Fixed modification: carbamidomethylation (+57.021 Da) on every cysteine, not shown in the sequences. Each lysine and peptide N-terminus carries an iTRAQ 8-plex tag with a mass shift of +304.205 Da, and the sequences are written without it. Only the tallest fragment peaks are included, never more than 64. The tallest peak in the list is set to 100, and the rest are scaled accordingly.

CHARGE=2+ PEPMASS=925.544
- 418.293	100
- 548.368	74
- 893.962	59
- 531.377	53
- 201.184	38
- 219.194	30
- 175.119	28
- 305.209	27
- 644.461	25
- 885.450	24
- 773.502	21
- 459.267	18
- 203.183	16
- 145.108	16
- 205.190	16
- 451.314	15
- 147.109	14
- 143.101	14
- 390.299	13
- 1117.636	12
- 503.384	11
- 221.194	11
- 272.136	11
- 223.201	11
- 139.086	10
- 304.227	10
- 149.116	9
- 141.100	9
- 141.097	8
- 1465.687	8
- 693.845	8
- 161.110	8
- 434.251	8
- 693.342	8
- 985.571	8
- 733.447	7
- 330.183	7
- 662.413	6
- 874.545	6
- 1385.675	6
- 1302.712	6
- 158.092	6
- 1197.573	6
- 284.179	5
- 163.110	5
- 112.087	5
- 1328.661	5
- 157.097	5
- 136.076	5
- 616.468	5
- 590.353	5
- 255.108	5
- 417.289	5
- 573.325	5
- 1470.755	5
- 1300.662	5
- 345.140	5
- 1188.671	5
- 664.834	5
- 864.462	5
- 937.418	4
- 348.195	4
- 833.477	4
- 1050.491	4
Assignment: LLIQ(+0.98)TQDANPK, probability 0.99
Molecular formula: C68[13C]14H140N20[15N]2O25
Monoisotopic mass: 1849.0770 Da
Source protein: ADP/ATP translocase (PTTT1_LOCUS19544, A0A8J9X2W8)
Protein's organism: Phaeodactylum tricornutum
Neutral mass: 1849.073 Da
Residues the ladder does not order: Q6-D7
Peak identities:
  305.209 intact tag
  345.140 int. TQD
  390.299 a1
  418.293 b1
  451.314 y1
  503.384 a2
  531.377 b2
  548.368 y2
  616.468 a3
  644.461 b3
  662.413 y3
  733.447 y4
  773.502 b4
  874.545 b5
  1117.636 b7
  1188.671 b8
  1302.712 b9

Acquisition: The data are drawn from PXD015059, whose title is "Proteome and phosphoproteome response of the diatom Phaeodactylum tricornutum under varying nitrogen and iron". The biological source of the sample is Phaeodactylum tricornutum. Sample details: material: cells. Proteins were subjected to digestion with trypsin. The instrument used was LTQ Orbitrap Velos.